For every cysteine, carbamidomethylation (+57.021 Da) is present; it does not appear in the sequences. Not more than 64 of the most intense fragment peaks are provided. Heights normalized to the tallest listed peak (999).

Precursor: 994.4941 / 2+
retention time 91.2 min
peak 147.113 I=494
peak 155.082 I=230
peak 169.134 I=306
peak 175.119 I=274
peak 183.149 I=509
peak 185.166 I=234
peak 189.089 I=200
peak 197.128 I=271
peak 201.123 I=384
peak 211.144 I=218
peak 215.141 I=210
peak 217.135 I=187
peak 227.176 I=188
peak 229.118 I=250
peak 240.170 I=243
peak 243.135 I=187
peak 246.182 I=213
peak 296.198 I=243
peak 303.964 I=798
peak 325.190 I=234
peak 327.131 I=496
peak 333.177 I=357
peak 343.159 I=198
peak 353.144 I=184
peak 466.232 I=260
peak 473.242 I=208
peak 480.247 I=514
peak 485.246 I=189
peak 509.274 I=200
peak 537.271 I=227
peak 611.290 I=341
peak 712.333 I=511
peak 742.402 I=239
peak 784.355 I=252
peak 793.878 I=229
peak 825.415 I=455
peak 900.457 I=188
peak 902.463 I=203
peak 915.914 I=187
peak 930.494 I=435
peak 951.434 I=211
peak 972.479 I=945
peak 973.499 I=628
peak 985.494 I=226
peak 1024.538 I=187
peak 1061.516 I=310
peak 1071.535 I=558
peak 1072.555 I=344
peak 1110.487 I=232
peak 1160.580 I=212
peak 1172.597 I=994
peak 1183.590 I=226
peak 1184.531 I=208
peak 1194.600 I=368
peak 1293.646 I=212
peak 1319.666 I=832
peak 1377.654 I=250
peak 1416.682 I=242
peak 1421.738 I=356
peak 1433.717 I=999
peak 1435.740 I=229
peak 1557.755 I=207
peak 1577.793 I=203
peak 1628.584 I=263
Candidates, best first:
1. EASGPINFTVFLTMFGEK, 0.99
Modified residues: none; Error: -1.2 ppm; Bonds covered: 11 of 17; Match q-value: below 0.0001; Measured neutral mass: 1986.974 Da
Ion assignments: 147.113 = y1 | 325.190 = int(PIN) | 327.131 = b4-H2O | 333.177 = y3 | 480.247 = y4 | 537.271 = b6-H2O | 611.290 = y5 | 712.333 = y6 | 825.415 = y7 | 972.479 = y8 | 985.494 = precursor-H2O²⁺ | 1071.535 = y9 | 1172.597 = y10 | 1319.666 = y11 | 1416.682 = y12-NH3 | 1433.717 = y12

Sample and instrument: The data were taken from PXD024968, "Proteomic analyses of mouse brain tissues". The analysed material came from Mus musculus. Proteins were digested with trypsin. Peptides were fragmented with HCD and the spectra were recorded on Q Exactive HF.